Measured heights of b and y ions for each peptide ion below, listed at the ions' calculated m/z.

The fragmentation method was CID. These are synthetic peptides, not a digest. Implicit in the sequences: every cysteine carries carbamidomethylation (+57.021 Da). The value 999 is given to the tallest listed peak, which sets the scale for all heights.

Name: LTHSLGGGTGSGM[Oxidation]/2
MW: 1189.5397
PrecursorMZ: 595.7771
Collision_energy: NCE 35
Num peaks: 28
215.139 55 b2
223.075 389 y2
310.107 278 y3
333.682 55 b7^2
352.198 250 b3
367.128 333 y4
412.717 28 b9^2
439.230 278 b4
441.227 55 b10^2
468.176 472 y5
484.743 83 b11^2
488.711 194 y11^2
513.254 305 b12^2
525.197 333 y6
539.235 333 y12^2
552.314 999 b5
582.219 389 y7
609.336 389 b6
639.240 999 y8
666.357 333 b7
723.378 500 b8
752.324 222 y9
824.426 721 b9
839.356 222 y10
881.448 527 b10
968.480 749 b11
976.415 139 y11
1025.501 805 b12

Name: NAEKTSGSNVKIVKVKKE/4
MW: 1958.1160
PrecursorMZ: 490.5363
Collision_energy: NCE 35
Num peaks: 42
148.060 29 y1
186.087 87 b2
222.116 14 b4^2
252.163 101 y4^2
276.155 58 y2
315.130 72 b3
316.211 43 y5^2
357.581 29 y9^3
365.745 29 y6^2
395.596 72 y10^3
404.250 72 y3
410.554 29 b12^3
422.287 58 y7^2
424.606 101 y11^3
443.225 29 b4
443.614 391 y12^3
445.204 58 b9^2
472.624 767 y13^3
494.738 43 b10^2
503.319 87 y4
506.307 927 y14^3
519.298 29 b15^3
535.868 130 y9^2
544.273 43 b5
549.005 492 y15^3
558.786 29 b11^2
561.997 72 b16^3
592.019 999 y16^3
592.890 782 y10^2
604.695 362 b17^3
615.328 376 b12^2
631.305 101 b6
636.406 174 y11^2
664.917 290 y12^2
688.326 14 b7
708.433 304 y13^2
728.910 43 b14^2
730.482 43 y6
758.956 304 y14^2
823.004 29 y15^2
843.566 43 y7
889.401 14 b9

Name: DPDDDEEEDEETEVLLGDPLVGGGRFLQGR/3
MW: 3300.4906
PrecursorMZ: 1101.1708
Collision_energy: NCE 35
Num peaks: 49
328.114 10 b3
360.199 10 y3
388.730 10 y6^2
443.141 50 b4
474.262 90 y9^2
523.796 50 y10^2
558.168 70 b5
580.338 10 y11^2
620.352 40 y5
628.865 999 y12^2
686.378 60 y13^2
687.210 130 b6
714.889 529 y14^2
771.431 340 y15^2
816.253 110 b7
827.973 400 y16^2
833.474 30 y7
877.507 120 y17^2
890.495 20 y8
942.029 80 y18^2
945.296 80 b8
947.517 30 y9
992.552 200 y19^2
1046.585 30 y10
1057.074 80 y20^2
1060.323 80 b9
1121.595 160 y21^2
1159.669 30 y11
1179.108 160 y22^2
1189.365 50 b10
1243.630 350 y23^2
1256.722 90 y12
1308.151 130 y24^2
1318.408 50 b11
1341.580 30 b25^2
1371.749 30 y13
1372.672 160 y25^2
1419.455 20 b12
1428.771 20 y14
1430.186 190 y26^2
1471.657 20 b27^2
1487.699 130 y27^2
1535.686 20 b28^2
1545.213 20 y28^2
1548.498 40 b13
1564.197 10 b29^2
1647.566 50 b14
1760.651 30 b15
1873.734 50 b16

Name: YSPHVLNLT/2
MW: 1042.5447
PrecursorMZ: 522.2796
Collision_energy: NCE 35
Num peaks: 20
233.150 104 y2
243.111 21 b4^2
251.103 135 b2
347.193 177 y3
348.155 31 b3
349.187 10 b6^2
397.232 83 y7^2
406.208 104 b7^2
440.748 208 y8^2
460.277 114 y4
462.751 999 b8^2
485.214 166 b4
559.345 21 y5
584.283 135 b5
696.404 94 y6
697.367 270 b6
793.457 281 y7
811.410 260 b7
880.489 31 y8
924.494 375 b8

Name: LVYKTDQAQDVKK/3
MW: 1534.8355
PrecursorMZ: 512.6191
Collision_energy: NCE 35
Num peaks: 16
213.160 50 b2
374.276 30 y3
408.732 30 y7^2
424.729 10 b7^2
466.246 10 y8^2
489.303 50 y4
504.318 110 b4
580.817 50 y10^2
581.791 40 b10^2
617.362 30 y5
631.325 10 b11^2
662.349 999 y11^2
688.399 20 y6
695.372 20 b12^2
711.883 140 y12^2
720.393 20 b6

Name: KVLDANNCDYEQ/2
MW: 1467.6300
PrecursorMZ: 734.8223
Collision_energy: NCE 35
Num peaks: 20
276.119 90 y2
341.255 120 b3
439.182 70 y3
456.282 120 b4
527.319 150 b5
554.209 50 y4
597.266 40 b10^2
641.362 130 b6
661.788 220 b11^2
714.240 130 y5
755.405 100 b7
828.283 140 y6
915.435 150 b8
942.326 150 y7
1013.363 120 y8
1030.462 240 b9
1128.390 260 y9
1193.526 629 b10
1241.474 90 y10
1322.568 999 b11

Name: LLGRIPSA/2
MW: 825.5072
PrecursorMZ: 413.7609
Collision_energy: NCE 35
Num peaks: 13
227.175 323 b2
274.140 121 y3
284.197 81 b3
300.677 414 y6^2
325.721 101 b6^2
357.219 333 y7^2
369.237 141 b7^2
387.224 40 y4
440.298 50 b4
543.325 202 y5
553.382 161 b5
600.346 999 y6
713.430 161 y7

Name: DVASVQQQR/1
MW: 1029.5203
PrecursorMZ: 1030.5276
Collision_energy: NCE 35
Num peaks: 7
431.236 10 y3
559.295 20 y4
658.363 20 y5
728.357 40 b7
745.395 20 y6
816.432 30 y7
915.501 999 y8

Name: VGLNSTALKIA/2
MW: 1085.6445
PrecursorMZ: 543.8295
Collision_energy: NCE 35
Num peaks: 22
203.139 100 y2
270.181 30 b3
331.234 160 y3
384.224 70 b4
409.243 20 y8^2
442.764 160 b9^2
444.318 80 y4
465.785 300 y9^2
471.256 40 b5
494.295 30 y10^2
499.306 999 b10^2
515.355 170 y5
572.304 20 b6
616.403 110 y6
643.341 40 b7
703.435 100 y7
756.425 180 b8
817.478 100 y8
884.520 470 b9
930.562 30 y9
987.583 30 y10
997.604 20 b10

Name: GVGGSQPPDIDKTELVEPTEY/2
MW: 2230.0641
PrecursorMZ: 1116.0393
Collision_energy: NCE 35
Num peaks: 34
412.171 40 y3
486.231 60 b6
509.224 729 y4
583.283 10 b7
638.267 330 y5
737.335 40 y6
795.363 70 b9
797.410 30 b16^2
850.419 50 y7
861.931 40 b17^2
873.428 200 y15^2
908.447 80 b10
910.457 60 b18^2
937.457 20 y16^2
960.981 80 b19^2
979.462 20 y8
980.973 20 y17^2
1009.484 50 y18^2
1023.474 80 b11
1025.502 350 b20^2
1037.994 90 y19^2
1080.510 30 y9
1151.569 30 b12
1208.604 80 y10
1252.617 30 b13
1323.631 90 y11
1381.659 130 b14
1436.716 70 y12
1494.743 190 b15
1551.742 30 y13
1593.812 919 b16
1648.795 40 y14
1722.854 999 b17
1745.848 400 y15

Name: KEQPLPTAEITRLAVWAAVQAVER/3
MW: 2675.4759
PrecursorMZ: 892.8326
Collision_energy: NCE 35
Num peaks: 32
351.201 20 y6^2
386.203 20 b3
474.267 10 y4
596.340 20 b5
602.326 20 y5
701.394 40 y6
772.431 70 y7
774.941 30 b14^2
785.447 10 y14^2
824.475 60 b15^2
841.989 60 y15^2
843.468 70 y8
865.478 30 b8
906.510 20 y16^2
917.515 20 b16^2
942.029 30 y17^2
953.033 40 b17^2
988.552 30 b18^2
992.552 20 y18^2
994.520 10 b9
1029.548 80 y9
1038.086 20 b19^2
1041.079 430 y19^2
1097.621 70 y20^2
1102.115 20 b20^2
1128.616 40 y10
1137.634 20 b21^2
1146.147 999 y21^2
1199.653 10 y11
1210.176 80 y22^2
1251.689 20 b23^2
1274.698 210 y23^2

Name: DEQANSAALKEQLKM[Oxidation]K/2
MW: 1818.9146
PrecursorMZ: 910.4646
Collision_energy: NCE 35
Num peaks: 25
294.148 154 y2
373.135 77 b3
422.243 77 y3
444.173 77 b4
535.327 77 y4
645.247 154 b6
663.386 77 y5
688.882 77 y12^2
724.401 154 y13^2
787.322 154 b8
788.430 384 y14^2
792.428 307 y6
837.412 384 b15^2
852.951 999 y15^2
900.406 154 b9
920.523 154 y7
1033.607 307 y8
1104.645 384 y9
1157.543 307 b11
1175.682 230 y10
1262.714 154 y11
1285.602 154 b12
1376.757 154 y12
1398.686 230 b13
1526.781 384 b14

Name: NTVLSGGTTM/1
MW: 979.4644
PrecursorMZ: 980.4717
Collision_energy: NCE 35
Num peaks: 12
315.166 39 b3
428.250 157 b4
466.197 118 y5
515.282 196 b5
553.229 764 y6
572.304 137 b6
629.325 235 b7
666.313 999 y7
730.373 607 b8
765.381 294 y8
831.421 685 b9
866.429 118 y9